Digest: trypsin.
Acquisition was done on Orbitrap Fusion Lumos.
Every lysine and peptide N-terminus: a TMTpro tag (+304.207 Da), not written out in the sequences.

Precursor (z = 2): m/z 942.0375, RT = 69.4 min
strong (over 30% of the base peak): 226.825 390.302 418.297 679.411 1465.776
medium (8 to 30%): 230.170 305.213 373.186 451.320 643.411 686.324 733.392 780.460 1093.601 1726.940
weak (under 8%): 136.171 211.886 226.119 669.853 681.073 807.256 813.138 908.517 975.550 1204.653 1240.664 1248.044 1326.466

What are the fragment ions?
418.297,b1
679.411,y3
390.302,a1
1465.776,y10
305.213,tag ion
780.460,y4
1093.601,y7
451.320,y1
643.411,b3
733.392,y10^2+
686.324,int PQFGQQ
373.186,int PQF
226.119,int PQ
1240.664,y8
908.517,y5
1204.653,b8
975.550,b6

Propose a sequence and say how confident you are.
IPQFGQQTPMK (confidence 99%)

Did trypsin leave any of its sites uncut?
None.

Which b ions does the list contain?
b1, b3, b6 and b8.